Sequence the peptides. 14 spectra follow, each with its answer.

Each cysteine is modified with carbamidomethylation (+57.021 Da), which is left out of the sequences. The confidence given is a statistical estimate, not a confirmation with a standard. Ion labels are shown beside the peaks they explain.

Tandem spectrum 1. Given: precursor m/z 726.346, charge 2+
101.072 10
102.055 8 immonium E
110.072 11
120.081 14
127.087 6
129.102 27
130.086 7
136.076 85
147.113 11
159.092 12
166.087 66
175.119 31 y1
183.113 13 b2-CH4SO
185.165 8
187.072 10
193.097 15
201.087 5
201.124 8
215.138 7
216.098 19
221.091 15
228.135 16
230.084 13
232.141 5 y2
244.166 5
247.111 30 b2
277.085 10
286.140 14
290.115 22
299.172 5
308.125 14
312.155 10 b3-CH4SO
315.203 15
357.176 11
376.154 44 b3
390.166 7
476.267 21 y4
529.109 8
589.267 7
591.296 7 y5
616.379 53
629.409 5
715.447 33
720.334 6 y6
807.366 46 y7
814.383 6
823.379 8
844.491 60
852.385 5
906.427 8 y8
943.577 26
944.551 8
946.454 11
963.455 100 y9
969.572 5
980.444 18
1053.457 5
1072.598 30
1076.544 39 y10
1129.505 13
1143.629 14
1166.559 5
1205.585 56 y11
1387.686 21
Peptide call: VM[Oxidation]ELGVSEDMLGR - 99%
Intensity explained: 34%
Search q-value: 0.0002

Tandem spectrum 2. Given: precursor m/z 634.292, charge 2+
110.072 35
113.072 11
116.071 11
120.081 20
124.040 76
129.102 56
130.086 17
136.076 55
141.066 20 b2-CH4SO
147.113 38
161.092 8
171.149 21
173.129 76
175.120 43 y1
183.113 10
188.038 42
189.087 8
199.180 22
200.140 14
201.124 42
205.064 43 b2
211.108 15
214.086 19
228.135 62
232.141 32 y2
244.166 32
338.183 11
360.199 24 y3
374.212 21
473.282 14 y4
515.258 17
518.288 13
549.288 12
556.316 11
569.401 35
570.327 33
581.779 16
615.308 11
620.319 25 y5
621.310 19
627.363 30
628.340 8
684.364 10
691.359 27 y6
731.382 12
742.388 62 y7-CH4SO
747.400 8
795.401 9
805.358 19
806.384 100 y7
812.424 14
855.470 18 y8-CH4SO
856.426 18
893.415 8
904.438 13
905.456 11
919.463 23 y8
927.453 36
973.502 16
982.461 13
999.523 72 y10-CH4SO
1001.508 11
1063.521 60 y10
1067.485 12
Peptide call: GM[Oxidation]GSIDAM[Oxidation]LQGR - 99%
Intensity explained: 33%
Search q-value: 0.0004

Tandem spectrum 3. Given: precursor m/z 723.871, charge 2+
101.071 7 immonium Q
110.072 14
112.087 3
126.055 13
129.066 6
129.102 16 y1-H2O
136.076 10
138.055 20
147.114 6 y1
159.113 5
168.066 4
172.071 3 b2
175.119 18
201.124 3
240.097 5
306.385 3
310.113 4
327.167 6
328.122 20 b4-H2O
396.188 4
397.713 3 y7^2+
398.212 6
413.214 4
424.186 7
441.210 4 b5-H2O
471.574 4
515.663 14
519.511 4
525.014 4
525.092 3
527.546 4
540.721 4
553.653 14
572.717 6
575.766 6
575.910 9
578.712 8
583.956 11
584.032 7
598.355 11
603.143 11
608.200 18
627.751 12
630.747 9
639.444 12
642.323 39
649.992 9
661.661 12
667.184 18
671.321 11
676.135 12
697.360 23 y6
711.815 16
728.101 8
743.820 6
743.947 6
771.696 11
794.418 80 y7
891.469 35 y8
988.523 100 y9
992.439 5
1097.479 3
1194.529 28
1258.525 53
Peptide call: NGSSLPPPPPQNNK - 90%
Intensity explained: 35%
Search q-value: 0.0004

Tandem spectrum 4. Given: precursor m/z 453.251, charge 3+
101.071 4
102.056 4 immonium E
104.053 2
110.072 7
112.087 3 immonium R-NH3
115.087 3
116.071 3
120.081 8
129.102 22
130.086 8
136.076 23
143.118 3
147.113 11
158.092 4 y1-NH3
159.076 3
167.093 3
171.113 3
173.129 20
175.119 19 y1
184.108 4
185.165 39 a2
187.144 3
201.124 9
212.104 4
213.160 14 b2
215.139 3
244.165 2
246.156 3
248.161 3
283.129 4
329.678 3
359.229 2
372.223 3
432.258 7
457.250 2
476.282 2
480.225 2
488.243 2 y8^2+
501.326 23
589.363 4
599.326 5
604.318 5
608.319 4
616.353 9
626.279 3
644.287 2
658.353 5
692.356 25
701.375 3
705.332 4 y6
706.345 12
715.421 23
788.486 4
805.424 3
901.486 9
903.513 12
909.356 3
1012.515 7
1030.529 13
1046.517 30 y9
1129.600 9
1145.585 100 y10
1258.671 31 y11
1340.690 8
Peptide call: VLVANRGEIACR - 98%
Intensity explained: 40%
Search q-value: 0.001

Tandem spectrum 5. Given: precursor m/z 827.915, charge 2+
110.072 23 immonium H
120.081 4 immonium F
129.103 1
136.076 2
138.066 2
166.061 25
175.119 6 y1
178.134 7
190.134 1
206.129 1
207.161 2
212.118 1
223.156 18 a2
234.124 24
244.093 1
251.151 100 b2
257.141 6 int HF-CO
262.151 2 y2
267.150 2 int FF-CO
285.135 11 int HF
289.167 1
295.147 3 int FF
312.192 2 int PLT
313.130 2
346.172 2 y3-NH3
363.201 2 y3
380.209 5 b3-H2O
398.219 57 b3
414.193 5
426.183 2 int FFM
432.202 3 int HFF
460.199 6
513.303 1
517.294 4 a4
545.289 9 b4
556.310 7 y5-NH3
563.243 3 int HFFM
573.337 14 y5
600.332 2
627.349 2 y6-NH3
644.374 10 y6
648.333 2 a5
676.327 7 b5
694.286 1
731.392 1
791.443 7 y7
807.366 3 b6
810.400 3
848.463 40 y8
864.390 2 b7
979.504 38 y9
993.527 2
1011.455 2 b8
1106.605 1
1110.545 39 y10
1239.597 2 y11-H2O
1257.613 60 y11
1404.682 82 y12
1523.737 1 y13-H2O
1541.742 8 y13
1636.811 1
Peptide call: LHFFMMGFAPLTSR - 99%
Intensity explained: 86%
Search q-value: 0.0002

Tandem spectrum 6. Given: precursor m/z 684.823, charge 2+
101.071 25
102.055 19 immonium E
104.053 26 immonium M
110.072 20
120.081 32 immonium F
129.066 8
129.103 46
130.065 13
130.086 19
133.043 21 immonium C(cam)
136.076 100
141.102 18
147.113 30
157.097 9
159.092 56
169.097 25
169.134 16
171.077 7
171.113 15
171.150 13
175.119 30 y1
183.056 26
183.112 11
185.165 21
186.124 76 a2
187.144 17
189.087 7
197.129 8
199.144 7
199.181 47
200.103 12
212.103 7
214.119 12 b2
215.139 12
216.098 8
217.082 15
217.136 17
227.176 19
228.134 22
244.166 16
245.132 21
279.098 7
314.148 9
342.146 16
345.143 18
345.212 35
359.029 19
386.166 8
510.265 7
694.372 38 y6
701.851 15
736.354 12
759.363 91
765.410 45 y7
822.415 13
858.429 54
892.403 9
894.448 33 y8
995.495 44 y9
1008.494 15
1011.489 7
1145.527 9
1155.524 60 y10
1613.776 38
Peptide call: NVCTEAGMFALR - 99%
Intensity explained: 29%
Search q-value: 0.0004

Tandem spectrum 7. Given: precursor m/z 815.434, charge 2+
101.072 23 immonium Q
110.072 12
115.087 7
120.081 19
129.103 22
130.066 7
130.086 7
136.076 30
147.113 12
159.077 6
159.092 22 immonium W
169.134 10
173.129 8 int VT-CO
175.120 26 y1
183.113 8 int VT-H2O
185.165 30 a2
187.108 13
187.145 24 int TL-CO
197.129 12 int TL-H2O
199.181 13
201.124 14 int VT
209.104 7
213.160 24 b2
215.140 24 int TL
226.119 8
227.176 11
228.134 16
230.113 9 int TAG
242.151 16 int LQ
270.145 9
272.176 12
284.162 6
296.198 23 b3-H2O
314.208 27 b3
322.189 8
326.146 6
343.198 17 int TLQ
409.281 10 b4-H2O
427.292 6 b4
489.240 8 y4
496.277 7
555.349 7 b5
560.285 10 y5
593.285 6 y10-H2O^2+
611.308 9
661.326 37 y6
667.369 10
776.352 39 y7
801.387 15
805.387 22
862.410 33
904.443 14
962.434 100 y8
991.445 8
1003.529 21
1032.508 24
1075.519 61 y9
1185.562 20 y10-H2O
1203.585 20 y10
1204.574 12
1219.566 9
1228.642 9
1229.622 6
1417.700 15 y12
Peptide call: LVTLQIWDTAGQER - 99%
Intensity explained: 59%
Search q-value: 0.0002

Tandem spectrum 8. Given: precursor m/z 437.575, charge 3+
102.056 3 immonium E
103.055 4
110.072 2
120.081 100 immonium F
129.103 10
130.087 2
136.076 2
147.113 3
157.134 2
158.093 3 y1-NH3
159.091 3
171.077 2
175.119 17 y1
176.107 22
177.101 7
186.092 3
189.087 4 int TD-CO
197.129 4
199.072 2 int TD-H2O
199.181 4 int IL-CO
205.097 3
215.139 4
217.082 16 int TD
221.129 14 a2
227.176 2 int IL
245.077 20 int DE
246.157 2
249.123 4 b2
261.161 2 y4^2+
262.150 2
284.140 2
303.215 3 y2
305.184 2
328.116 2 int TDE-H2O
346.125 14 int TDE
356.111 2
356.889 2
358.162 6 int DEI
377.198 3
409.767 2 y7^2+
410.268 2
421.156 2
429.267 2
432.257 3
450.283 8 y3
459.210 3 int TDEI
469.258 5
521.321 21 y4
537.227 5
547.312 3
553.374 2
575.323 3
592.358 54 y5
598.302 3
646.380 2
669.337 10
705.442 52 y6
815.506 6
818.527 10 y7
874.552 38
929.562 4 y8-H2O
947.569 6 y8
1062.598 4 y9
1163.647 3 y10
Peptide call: FTDEILAAFKR - 99%
Intensity explained: 69%
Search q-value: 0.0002

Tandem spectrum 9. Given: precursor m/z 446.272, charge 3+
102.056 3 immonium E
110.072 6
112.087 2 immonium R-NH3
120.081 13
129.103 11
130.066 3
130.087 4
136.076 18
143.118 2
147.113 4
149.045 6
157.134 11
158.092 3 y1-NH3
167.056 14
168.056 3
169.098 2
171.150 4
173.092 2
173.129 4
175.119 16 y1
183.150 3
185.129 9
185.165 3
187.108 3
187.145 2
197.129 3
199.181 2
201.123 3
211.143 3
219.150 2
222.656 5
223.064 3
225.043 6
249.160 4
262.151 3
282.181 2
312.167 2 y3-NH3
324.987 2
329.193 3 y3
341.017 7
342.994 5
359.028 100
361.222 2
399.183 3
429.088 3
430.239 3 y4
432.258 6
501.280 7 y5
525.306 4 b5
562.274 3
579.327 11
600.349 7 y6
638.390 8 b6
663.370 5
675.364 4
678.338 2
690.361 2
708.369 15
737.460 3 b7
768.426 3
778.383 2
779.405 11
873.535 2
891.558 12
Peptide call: KEVPAIVVATPGR - 90%
Intensity explained: 14%
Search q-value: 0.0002

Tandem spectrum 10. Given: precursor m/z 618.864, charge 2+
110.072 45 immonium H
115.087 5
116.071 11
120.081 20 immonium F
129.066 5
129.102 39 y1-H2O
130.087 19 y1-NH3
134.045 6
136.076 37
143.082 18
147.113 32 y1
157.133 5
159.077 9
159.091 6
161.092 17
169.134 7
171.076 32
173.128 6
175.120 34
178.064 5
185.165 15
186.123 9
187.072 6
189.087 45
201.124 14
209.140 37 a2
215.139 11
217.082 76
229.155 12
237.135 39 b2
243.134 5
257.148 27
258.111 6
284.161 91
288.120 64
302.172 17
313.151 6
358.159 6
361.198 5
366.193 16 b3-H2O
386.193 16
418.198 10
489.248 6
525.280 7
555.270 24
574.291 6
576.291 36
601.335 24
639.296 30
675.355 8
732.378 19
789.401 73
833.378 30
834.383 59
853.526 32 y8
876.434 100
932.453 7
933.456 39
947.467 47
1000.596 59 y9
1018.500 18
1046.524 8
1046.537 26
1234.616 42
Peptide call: HVFPSIVGRPK - 90%
Intensity explained: 21%
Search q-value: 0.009

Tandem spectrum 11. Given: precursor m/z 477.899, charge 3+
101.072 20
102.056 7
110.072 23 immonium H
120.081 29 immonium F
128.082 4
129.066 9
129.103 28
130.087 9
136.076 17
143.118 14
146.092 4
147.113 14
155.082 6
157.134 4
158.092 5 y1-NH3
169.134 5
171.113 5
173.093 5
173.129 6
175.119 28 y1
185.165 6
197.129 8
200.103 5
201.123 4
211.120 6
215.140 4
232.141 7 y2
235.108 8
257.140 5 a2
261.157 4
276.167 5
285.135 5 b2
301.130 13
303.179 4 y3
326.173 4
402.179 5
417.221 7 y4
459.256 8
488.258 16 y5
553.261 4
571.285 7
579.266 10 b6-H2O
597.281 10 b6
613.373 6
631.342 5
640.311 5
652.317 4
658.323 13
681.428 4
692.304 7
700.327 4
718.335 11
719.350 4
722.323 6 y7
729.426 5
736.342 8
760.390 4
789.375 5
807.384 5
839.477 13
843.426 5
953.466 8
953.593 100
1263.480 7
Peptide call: HFGPGTLSM[Oxidation]ANAGR - 99%
Intensity explained: 25%
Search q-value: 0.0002

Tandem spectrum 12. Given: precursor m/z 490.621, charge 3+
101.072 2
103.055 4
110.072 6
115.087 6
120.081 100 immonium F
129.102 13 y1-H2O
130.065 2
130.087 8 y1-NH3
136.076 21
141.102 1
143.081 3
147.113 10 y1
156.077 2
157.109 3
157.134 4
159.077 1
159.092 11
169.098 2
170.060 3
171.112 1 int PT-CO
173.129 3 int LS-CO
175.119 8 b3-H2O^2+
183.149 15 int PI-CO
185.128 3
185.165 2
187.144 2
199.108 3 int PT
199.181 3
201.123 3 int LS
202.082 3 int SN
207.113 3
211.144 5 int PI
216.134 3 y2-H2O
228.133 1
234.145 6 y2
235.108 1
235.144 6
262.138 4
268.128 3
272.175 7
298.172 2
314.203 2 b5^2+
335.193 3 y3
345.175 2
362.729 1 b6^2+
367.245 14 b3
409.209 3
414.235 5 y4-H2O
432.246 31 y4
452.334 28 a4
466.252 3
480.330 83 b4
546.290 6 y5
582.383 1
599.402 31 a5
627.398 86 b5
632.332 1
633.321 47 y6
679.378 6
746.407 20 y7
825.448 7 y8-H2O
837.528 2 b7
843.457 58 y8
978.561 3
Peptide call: RPIIFPLSNPTSK - 99%
Intensity explained: 83%
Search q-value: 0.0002

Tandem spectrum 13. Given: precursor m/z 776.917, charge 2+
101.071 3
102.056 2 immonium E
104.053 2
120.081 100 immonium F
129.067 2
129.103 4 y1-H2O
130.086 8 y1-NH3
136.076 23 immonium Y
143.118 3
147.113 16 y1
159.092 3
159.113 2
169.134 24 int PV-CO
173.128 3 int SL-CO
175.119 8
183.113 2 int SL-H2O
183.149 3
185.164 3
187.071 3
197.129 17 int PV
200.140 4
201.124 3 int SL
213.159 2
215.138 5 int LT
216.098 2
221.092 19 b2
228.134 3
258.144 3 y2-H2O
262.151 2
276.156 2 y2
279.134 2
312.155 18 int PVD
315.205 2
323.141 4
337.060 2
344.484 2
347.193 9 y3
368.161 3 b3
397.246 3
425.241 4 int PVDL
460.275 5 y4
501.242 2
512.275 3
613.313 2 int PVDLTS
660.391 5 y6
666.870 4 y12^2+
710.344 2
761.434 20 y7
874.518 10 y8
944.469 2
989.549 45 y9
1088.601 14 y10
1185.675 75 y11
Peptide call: YGFPVDLTSLLAEK - 99%
Intensity explained: 87%
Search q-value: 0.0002

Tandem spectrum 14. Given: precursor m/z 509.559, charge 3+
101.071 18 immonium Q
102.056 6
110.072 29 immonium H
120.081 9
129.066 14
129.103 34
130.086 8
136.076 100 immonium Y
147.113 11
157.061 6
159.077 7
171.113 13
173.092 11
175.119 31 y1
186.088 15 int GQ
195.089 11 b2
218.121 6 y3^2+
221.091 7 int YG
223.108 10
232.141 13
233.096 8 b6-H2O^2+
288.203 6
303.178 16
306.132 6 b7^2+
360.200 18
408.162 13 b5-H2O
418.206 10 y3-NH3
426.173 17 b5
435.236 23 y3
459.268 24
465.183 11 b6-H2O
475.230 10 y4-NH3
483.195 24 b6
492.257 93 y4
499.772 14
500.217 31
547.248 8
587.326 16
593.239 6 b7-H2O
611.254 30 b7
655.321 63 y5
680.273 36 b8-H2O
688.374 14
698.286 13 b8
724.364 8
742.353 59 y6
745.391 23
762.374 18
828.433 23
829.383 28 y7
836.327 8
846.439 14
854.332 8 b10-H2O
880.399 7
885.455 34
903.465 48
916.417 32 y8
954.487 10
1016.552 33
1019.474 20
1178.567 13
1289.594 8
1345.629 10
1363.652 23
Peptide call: HGSGSGQSSSYGPYR - 99%
Intensity explained: 55%
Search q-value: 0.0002

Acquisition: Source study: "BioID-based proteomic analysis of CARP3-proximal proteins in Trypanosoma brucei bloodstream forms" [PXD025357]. Sample organism: Trypanosoma brucei. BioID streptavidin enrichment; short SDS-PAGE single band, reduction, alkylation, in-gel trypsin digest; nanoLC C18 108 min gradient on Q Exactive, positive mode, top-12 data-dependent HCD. Enzymatic digestion was performed using trypsin. Acquisition was done on Q Exactive. The peak lists were processed by MaxQuant, which moves fragments of known charge to their 1+ m/z.